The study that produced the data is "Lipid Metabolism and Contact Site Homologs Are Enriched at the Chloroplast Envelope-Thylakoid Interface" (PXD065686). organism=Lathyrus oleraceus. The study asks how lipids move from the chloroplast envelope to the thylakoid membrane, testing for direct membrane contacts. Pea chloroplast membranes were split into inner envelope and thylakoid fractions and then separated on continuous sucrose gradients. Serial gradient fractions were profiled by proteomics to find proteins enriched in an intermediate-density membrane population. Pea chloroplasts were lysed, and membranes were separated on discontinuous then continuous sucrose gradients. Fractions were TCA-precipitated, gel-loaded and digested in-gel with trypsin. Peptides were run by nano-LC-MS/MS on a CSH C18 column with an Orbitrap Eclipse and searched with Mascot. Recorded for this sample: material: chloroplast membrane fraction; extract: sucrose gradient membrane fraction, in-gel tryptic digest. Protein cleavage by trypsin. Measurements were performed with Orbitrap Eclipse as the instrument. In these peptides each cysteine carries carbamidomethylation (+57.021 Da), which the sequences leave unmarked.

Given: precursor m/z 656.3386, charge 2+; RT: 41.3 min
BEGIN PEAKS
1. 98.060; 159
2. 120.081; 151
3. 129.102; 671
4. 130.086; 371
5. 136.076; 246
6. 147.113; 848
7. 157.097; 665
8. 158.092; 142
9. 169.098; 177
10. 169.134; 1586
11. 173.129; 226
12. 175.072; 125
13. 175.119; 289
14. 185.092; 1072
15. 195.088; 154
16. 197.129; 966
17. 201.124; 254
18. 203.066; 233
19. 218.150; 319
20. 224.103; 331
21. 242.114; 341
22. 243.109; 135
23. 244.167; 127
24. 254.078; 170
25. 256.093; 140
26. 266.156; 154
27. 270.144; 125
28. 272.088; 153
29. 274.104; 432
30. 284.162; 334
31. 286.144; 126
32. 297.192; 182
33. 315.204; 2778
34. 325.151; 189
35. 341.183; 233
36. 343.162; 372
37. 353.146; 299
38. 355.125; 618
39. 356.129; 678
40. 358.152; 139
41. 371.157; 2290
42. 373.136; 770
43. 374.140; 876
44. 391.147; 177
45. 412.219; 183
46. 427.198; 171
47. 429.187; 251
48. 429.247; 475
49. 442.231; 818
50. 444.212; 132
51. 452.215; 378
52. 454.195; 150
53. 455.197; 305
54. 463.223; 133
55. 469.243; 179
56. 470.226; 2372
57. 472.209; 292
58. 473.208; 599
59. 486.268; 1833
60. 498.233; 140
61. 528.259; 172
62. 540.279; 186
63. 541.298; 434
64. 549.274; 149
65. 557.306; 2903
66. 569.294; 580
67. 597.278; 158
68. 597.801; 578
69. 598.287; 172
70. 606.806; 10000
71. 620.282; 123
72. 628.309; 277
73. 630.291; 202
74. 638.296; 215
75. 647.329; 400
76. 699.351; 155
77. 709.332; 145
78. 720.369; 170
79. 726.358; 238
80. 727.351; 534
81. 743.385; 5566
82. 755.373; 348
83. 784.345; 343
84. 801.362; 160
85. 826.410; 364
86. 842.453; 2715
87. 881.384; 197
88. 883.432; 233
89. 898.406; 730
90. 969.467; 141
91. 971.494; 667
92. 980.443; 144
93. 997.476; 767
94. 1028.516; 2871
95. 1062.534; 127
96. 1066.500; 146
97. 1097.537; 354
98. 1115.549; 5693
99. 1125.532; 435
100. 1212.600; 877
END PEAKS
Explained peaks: 606.806 [y12^2]; 1115.549 [y11]; 743.385 [y7]; 557.306 [y6]; 1028.516 [y10]; 315.204 [y3]; 842.453 [y8]; 470.226 [b5]; 371.157 [int(PSGE)]; 486.268 [y5]; 169.134 [a2]; 185.092 [int(PS)]; 197.129 [b2]; 1212.600 [y12]; 147.113 [y1]; 442.231 [a5]; 997.476 [b10]; 129.102 [y1-18]; 971.494 [y9]; 157.097 [int(PS-28)]; 569.294 [b6]; 597.801 [y12-18^2]; 429.247 [y4]; 541.298 [a6]; 274.104 [int(SGE)]; 647.329 [parent-18^2]; 452.215 [b5-18]; 130.086 [y1-17]; 826.410 [b8]; 1097.537 [y11-18]; 755.373 [b7]; 242.114 [int(PSG)]; 284.162 [b3]; 224.103 [int(PSG-18)]; 218.150 [y2]; 201.124 [y2-17]; 429.187 [int(WAGN)]; 726.358 [y7-17]; 341.183 [b4]; 883.432 [b9]; 540.279 [y6-17]; 412.219 [y4-17]; 297.192 [y3-18]; 469.243 [y5-17]; 169.098 [int(PA)]; 598.287 [y12-17^2]; 549.274 [y11-18^2]; 980.443 [b10-17]; 256.093 [int(SGE-18)]; 243.109 [int(AGN)]
Candidate: VPSGEVWAGNPAK (near certain, 99%)
Modified residues: none
Calculated monoisotopic mass: 1310.6619 Da
Matched intensity: 81%
Backbone bonds with an ion: 12 of 12
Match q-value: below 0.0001
Organism: Pisum sativum
Neutral mass: 1310.663 Da
Order not fixed by the main ion series: none